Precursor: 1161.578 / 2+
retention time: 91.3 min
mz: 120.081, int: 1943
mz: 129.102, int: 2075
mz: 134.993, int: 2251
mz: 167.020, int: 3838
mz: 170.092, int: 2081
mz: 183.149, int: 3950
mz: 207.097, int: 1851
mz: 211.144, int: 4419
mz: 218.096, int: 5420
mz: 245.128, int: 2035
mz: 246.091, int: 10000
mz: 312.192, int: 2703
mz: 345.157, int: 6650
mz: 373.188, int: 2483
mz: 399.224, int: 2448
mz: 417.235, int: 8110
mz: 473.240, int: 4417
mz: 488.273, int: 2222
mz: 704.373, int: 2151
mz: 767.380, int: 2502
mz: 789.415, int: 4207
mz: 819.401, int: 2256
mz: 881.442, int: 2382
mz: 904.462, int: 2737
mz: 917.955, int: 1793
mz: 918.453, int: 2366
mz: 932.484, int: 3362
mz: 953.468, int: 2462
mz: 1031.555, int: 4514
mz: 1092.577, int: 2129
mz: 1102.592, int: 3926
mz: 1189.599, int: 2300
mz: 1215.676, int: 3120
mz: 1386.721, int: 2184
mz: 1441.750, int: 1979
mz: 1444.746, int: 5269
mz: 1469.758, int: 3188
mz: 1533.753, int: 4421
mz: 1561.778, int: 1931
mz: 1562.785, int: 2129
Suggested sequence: NMVPFPRLHFFM[+15.9949]PGFAPLTS - 90%
Modified residues: oxidation on M12 | Formula: C111H160N26O25S2 | Bond coverage: 8 of 19 | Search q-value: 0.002 | Neutral mass: 2321.141 Da | Order not shown by the fragments: N1-M2, P4-H9, P13-F15, P17-L18, T19-S20
Peak assignments:
| m/z | ion |
|---|---|
| 120.08 | Imm-F |
| 183.15 | int PL-CO |
| 207.10 | y2 |
| 211.14 | int PL |
| 218.10 | a2 |
| 245.13 | int PF |
| 246.09 | b2 |
| 312.19 | int PLT |
| 345.16 | b3 |
| 373.19 | int PGFA |
| 399.22 | y4-H2O |
| 417.24 | y4 |
| 488.27 | y5 |
| 767.38 | b12^2 |
| 789.42 | y8 |
| 917.96 | b15^2 |
| 918.45 | b15^2 13C |
| 953.47 | b16^2 |
| 1092.58 | b9 |
| 1386.72 | b11 |
| 1469.76 | b12-CH4SO |
| 1533.75 | b12 |

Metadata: Species in the dataset: Escherichia coli and Homo sapiens. Experimental condition: strain: A549; material: cells. No protease was used to prepare these peptides. Which instrument and fragmentation? Orbitrap Exploris 480 and HCD.